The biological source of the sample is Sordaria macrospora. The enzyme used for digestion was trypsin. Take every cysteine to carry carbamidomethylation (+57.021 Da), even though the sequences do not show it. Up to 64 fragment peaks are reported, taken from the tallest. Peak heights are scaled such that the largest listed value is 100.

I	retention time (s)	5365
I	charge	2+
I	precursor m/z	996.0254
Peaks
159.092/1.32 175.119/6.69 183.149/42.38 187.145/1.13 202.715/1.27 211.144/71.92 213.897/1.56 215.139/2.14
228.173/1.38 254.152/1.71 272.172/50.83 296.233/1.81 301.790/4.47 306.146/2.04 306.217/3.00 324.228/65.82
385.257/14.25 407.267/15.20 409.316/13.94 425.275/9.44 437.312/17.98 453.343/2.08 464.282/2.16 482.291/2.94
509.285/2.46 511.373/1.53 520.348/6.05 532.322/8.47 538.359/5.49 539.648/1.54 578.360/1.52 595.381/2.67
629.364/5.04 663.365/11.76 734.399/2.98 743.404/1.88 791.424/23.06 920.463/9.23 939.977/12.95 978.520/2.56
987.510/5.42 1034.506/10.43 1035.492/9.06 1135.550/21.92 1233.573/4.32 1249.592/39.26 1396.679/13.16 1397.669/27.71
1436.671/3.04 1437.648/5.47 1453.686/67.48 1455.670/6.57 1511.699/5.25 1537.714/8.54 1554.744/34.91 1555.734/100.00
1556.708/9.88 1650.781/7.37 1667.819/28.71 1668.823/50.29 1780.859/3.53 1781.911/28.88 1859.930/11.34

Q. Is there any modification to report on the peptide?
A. No modification to report.

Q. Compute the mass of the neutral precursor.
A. By the relation M = (m/z − 1.00728) × 2, M is 1990.036 Da.

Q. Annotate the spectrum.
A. 175.119 y1; 183.149 a2; 187.145 int LT-CO; 211.144 b2; 215.139 int LT; 272.172 y2; 296.233 a3; 306.146 int TGF; 306.217 b3-H2O; 324.228 b3; 385.257 y3; 409.316 a4; 425.275 int PILT; 437.312 b4; 520.348 b5-H2O; 532.322 y4; 538.359 b5; 595.381 b6; 629.364 int PILTGF; 663.365 y5; 734.399 y6; 791.424 y7; 920.463 y8; 987.510 p-NH3++; 1034.506 y9; 1135.550 y10; 1249.592 y11; 1396.679 y12; 1436.671 y13-NH3; 1453.686 y13; 1537.714 y14-NH3; 1554.744 y14; 1650.781 y15-NH3; 1667.819 y15; 1668.823 y15 isotope; 1859.930 y17-H2O

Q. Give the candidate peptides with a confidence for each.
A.
* IPILTGFNTNEGAMFIPR (0.99)

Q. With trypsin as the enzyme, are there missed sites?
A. Missed cleavages: none.